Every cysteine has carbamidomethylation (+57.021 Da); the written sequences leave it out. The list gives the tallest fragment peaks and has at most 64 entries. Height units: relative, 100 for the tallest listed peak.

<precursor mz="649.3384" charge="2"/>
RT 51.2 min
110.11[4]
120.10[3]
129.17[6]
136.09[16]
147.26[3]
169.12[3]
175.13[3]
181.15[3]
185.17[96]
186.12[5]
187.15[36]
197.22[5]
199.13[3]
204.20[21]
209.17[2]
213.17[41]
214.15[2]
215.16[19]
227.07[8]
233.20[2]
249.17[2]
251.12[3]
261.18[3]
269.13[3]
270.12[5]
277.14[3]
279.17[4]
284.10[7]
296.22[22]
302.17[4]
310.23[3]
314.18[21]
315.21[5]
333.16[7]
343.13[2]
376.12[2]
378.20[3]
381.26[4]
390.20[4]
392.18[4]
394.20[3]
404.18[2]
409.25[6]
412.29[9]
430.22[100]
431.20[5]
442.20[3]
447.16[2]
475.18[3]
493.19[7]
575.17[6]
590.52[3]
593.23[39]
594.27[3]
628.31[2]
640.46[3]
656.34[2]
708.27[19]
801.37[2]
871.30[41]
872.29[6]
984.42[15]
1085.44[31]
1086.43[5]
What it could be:
1. VITLYDYPEGK (confidence 99%)
PTMs: none | Molecular formula: C61H92N12O19 | Calculated monoisotopic mass: 1296.6602 Da | Precursor error: +1.6 ppm | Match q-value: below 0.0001 | Observed mass: 1296.662 Da | Order taken from the database: V1-I2, G10-K11
Matched peaks:
136.09 → Imm-Y
185.17 → a2
204.20 → y2
213.17 → b2
296.22 → b3-H2O
314.18 → b3
333.16 → y3
409.25 → b4-H2O
412.29 → y4-H2O
430.22 → y4
431.20 → y4 iso1
575.17 → y5-H2O
593.23 → y5
594.27 → y5 iso1
708.27 → y6
871.30 → y7
872.29 → y7 iso1
984.42 → y8
1085.44 → y9
1086.43 → y9 iso1

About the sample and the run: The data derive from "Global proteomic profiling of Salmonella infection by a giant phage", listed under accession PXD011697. The sample was sourced from Salmonella phage SPN3US. Sample conditions: material: cells; medium: M9CA medium with glucose. Proteolysis was carried out with trypsin. Run on Orbitrap Fusion Lumos. Expect fragment mass errors of up to 0.5 m/z.